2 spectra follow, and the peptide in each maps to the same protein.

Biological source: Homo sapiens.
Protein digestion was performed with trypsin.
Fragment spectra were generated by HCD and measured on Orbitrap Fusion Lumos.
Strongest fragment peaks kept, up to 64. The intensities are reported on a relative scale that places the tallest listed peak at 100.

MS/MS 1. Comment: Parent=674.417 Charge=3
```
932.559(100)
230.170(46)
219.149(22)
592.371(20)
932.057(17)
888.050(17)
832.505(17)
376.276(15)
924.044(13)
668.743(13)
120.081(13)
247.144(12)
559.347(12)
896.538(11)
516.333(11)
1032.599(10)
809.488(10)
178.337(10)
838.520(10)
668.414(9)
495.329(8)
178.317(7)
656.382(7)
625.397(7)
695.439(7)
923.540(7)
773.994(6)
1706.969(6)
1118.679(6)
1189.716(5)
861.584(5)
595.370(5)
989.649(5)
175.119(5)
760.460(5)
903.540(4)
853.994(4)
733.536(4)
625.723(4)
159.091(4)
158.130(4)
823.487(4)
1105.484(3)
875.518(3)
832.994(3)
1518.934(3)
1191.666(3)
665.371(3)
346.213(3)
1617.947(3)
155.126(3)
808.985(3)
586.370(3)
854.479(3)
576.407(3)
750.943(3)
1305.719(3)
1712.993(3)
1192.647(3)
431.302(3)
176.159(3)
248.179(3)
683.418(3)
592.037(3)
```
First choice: FVVEK[TMT6plex]AEQQK[TMT6plex]K[TMT6plex] [99%]
Peak labels: y1+ +K[TMT6plex] 376.276; y2+ +K[TMT6plex] 733.536; y3+ +Q 861.584; y3++ 431.302; y4+ +Q 989.649; y4++ 495.329; y5+ +E 1118.679; y6+ +A 1189.716; y6++ 595.370; y7++ +K[TMT6plex] 773.994; y8++ +E 838.520; y8+++ 559.347; y9++ +V 888.050; y9+++ 592.371; y10+++ +V 625.397; b2+ +FV 247.144; b3+ +V 346.213; b5+ +EK[TMT6plex] 832.505; b6+ +A 903.540; b7+ +E 1032.599; b10++ +QQK[TMT6plex] 823.487; y6-H2O++ 586.370; a2+ 219.149; p-H2O+++ 668.414; p-NH3+++ 668.743; imm. F 120.081; tag ion 230.170

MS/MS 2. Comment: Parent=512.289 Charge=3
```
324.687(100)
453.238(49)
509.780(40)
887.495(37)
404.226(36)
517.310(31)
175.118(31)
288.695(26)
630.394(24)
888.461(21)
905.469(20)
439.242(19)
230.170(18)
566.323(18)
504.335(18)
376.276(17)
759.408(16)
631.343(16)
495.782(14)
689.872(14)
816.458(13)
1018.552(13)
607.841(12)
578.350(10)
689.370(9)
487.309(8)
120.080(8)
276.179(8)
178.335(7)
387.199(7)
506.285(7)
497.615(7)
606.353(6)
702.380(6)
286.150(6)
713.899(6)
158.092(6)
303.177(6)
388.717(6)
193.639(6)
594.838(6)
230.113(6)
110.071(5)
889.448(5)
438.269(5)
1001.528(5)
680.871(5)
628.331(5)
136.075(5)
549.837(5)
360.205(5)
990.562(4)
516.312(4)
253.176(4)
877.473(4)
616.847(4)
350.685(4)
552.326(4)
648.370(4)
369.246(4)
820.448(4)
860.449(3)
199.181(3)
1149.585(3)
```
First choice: [TMT6plex]-RFDAGELITQR [99%]
Peak labels: y1+ +R 175.118; y2+ +Q 303.177; y3+ +T 404.226; y4+ +I 517.310; y5+ +L 630.394; y7+ +GE 816.458; y8+ +A 887.495; y10+ +FD 1149.585; b1++ +[TMT6plex]-R 193.639; b3+ +FD 648.370; b3++ 324.687; b4++ +A 360.205; b5++ +G 388.717; b6+ +E 905.469; b6++ 453.238; b7+ +L 1018.552; b7++ 509.780; b8++ +I 566.323; b9++ +T 616.847; b10++ +Q 680.871; y1-NH3+ 158.092; y2-NH3+ 286.150; y3-NH3+ 387.199; b2-NH3+ 516.312; b3-NH3+ 631.343; b4-NH3+ 702.380; b7-NH3+ 1001.528; b9-H2O++ 607.841; a6+ 877.473; a7+ 990.562; p-H2O+++ 506.285; TQ internal 230.113; imm. F 120.080; tag ion 230.170

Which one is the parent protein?
Prohibitin 1 (PHB1, P35232).

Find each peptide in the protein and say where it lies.
RFDAGELITQR (133-143), FVVEKAEQQKK (198-208).

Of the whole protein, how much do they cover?
Covered residues: 22/272 (8%).